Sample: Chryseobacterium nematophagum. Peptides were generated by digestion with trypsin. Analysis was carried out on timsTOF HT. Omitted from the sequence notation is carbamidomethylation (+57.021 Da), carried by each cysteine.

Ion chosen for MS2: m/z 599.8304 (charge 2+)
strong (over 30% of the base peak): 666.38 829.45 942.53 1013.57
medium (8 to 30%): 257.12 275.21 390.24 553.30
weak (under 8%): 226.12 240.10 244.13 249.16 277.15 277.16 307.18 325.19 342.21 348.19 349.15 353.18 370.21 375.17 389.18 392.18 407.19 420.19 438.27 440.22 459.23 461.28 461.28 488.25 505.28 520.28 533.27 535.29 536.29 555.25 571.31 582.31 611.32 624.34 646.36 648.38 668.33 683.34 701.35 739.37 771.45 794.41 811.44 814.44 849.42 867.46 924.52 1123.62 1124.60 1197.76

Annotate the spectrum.
275.21 [y2 +KK]; 390.24 [y3 +D]; 553.30 [y4 +Y]; 666.38 [y5 +L]; 829.45 [y6 +Y]; 942.53 [y7 +I]; 1013.57 [y8 +A]; 571.31 [y9++ +Q]; 257.12 [b3 +GQA]; 370.21 [b4 +I]; 533.27 [b5 +Y]; 646.36 [b6 +L]; 535.29 [y4-H2O]; 648.38 [y5-H2O]; 811.44 [y6-H2O]; 924.52 [y7-H2O]; 1123.62 [y9-H2O]; 1124.60 [y9-NH3]; 240.10 [b3-NH3]; 353.18 [b4-NH3]; 342.21 [a4]; 505.28 [a5]; 244.13 [DK internal]; 249.16 [IY-CO internal]; 277.16 [IY internal]; 348.19 [AIY internal]; 392.18 [LYD internal]; 407.19 [YDK internal]; 440.22 [YLY internal]; 461.28 [AIYL internal]; 520.28 [LYDK internal]; 555.25 [YLYD internal]

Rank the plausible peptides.
GQAIYLYDKK - very high, 99%

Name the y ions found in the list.
y2, y3, y4, y5, y6, y7, y8 and y9.

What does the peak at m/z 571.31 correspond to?
m/z 571.31 = y9++; the last 9 residues (QAIYLYDKK), charge 2+.

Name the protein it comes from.
T9SS C-terminal target domain-containing protein (D1631_04930, A0A3M7TCW8), residues 682 to 691 (shared; other genes: 1).